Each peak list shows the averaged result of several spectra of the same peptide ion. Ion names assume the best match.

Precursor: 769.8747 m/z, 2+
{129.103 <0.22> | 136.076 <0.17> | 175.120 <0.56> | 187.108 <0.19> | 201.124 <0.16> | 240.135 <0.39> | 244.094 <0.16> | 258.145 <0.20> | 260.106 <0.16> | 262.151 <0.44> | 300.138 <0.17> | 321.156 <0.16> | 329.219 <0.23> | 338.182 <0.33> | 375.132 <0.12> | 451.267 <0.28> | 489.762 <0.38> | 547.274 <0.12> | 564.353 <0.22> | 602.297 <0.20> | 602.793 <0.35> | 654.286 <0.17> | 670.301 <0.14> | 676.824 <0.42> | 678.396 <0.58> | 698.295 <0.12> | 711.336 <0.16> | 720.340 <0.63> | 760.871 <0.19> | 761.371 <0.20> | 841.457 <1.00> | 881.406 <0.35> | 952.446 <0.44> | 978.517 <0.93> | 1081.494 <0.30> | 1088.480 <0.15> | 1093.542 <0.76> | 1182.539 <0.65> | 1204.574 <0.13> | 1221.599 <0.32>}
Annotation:
* 175.120 = y1
* 338.182 = y2
* 451.267 = y3
* 564.353 = y4
* 678.396 = y5
* 841.457 = y6
* 978.517 = y7
* 489.762 = y7²⁺
* 1093.542 = y8
* 547.274 = y8²⁺
* 1221.599 = y9
* 676.824 = y10²⁺
* 720.340 = y11²⁺
* 187.108 = b2
* 698.295 = b6
* 1088.480 = b9
* 321.156 = y2-NH3
* 1204.574 = y9-NH3
* 602.297 = y9-H2O²⁺
* 602.793 = y9-NH3²⁺
* 711.336 = y11-H2O²⁺
* 300.138 = b3-H2O
* 670.301 = a6
* 760.871 = precursor-H2O²⁺
* 244.094 = int QD
* 260.106 = int MQ
* 375.132 = int MQD
* 136.076 = imm(Y)
* 761.371 = precursor-H2O²⁺ iso1
Candidates, best first: {"VSMQDHYNLIYR": 0.99}
Elemental formula: C68H103N19O20S
From protein: 1-deoxyxylulose-5-phosphate synthase YajO (yajO, P77735)
Residues: 180-191
Species: Escherichia coli
Residues the ladder does not order: none

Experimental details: The sample comes from Escherichia coli. Ion dissociation was performed by HCD.